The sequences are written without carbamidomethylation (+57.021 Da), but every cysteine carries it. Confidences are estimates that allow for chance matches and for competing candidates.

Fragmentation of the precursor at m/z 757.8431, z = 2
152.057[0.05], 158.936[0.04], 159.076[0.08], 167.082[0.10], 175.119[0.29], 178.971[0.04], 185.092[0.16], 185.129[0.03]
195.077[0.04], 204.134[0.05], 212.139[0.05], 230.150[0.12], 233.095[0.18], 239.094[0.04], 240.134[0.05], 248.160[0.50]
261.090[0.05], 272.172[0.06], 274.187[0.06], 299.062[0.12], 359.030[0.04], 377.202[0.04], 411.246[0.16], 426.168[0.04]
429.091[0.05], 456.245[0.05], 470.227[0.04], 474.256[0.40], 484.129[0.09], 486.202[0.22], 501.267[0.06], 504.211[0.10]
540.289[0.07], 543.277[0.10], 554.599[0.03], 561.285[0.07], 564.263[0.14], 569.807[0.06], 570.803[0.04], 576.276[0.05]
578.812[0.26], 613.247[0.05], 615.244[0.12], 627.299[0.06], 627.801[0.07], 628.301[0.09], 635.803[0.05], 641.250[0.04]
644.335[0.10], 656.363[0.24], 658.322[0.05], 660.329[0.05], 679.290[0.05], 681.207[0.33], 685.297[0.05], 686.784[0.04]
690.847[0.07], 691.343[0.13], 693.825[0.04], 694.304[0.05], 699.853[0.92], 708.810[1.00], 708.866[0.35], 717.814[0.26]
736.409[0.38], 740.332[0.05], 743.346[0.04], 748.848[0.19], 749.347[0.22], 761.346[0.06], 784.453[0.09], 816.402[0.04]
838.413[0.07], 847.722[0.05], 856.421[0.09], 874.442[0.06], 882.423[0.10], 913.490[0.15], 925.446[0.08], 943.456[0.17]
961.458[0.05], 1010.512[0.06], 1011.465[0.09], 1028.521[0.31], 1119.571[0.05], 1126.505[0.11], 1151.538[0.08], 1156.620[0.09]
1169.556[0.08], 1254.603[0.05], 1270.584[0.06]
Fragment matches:
ion	m/z
y2 +TK	248.160
y3 +E	377.202
y4 +P	474.256
y5 +S(ph)	641.250
y7 +KL	882.423
y8 +E	1011.465
y9 +D	1126.505
y10 +K	1254.603
y10(2+)	627.801
b2 +EM	261.090
b4 +KD	504.211
b6 +EK	761.346
b7 +L	874.442
y2-H2O	230.150
y4-H2O	456.245
y5-H3PO4	543.277
y6-H3PO4	656.363
y7-H3PO4	784.453
y8-H3PO4	913.490
y9-H3PO4	1028.521
y10-H3PO4	1156.620
y10-H3PO4(2+)	578.812
y11-H3PO4(2+)	644.335
b4-H2O	486.202
b5-H2O	615.244
b6-H2O	743.346
b7-H2O	856.421
b8-H3PO4	943.456
b10-H3PO4	1169.556
b11-H3PO4	1270.584
b11-H3PO4(2+)	635.803
a2	233.095
p-H2O(2+)	748.848
int KDEK	501.267
y10(2+) iso1	628.301
p-H2O(2+) iso1	749.347
Peptide call: EMKDEKLS(ph)PETK
Confidence: 0.99
Modified residues: phosphorylation on S8
Error: -1.2 ppm

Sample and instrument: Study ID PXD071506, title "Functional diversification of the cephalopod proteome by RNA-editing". The study covers Homo sapiens and Doryteuthis pealeii. The proteins were cleaved with trypsin. Peptides were fragmented with HCD and the spectra were recorded on Orbitrap Exploris 480.